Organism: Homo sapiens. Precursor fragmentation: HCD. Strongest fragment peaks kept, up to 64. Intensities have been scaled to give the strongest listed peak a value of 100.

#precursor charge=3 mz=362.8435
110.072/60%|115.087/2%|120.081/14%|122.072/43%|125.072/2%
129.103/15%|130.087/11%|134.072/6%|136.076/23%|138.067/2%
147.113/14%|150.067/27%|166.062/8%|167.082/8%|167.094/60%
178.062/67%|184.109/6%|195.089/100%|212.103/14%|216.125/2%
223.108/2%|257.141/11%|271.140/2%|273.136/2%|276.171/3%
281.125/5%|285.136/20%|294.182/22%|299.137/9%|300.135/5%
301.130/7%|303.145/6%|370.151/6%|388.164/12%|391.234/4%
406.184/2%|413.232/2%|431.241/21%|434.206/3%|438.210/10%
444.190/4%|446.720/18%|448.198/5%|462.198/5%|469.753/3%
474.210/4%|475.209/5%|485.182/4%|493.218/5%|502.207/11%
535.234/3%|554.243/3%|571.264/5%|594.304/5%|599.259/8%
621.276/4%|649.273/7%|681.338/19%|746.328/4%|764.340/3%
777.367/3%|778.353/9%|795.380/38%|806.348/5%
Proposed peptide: GHPNSYHFK (confident)
PTMs: none | Share of listed intensity explained: 71% | From protein: Beta-1,3-galactosyltransferase 2 (B3GALT2, O43825) | Residues: 129-137 | Organism: Homo sapiens | Neutral mass: 1085.509 Da | Stretches of unproven order: G1-H2
Peaks accounted for:
110.072/60% [immonium H]|115.087/2% [unassigned]|120.081/14% [immonium F]|122.072/43% [unassigned]|125.072/2% [unassigned]
129.103/15% [y1-H2O]|130.087/11% [y1-NH3]|134.072/6% [unassigned]|136.076/23% [immonium Y]|138.067/2% [unassigned]
147.113/14% [y1]|150.067/27% [unassigned]|166.062/8% [unassigned]|167.082/8% [unassigned]|167.094/60% [a2]
178.062/67% [unassigned]|184.109/6% [int. PN-CO]|195.089/100% [b2]|212.103/14% [int. PN]|216.125/2% [y3²⁺]
223.108/2% [unassigned]|257.141/11% [int. HF-CO]|271.140/2% [unassigned]|273.136/2% [int. YH-CO]|276.171/3% [y2-H2O]
281.125/5% [int. PNS-H2O]|285.136/20% [int. HF]|294.182/22% [y2]|299.137/9% [int. PNS]|300.135/5% [unassigned]
301.130/7% [int. YH]|303.145/6% [unassigned]|370.151/6% [unassigned]|388.164/12% [b7-H2O²⁺]|391.234/4% [unassigned]
406.184/2% [b4]|413.232/2% [y3-H2O]|431.241/21% [y3]|434.206/3% [unassigned]|438.210/10% [y7-NH3²⁺]
444.190/4% [unassigned]|446.720/18% [y7²⁺]|448.198/5% [int. YHF]|462.198/5% [b8-NH3²⁺]|469.753/3% [unassigned]
474.210/4% [unassigned]|475.209/5% [b5-H2O]|485.182/4% [unassigned]|493.218/5% [b5]|502.207/11% [int. NSYH]
535.234/3% [int. SYHF]|554.243/3% [unassigned]|571.264/5% [unassigned]|594.304/5% [y4]|599.259/8% [int. PNSYH]
621.276/4% [unassigned]|649.273/7% [unassigned]|681.338/19% [y5]|746.328/4% [int. PNSYHF]|764.340/3% [unassigned]
777.367/3% [y6-H2O]|778.353/9% [y6-NH3]|795.380/38% [y6]|806.348/5% [unassigned]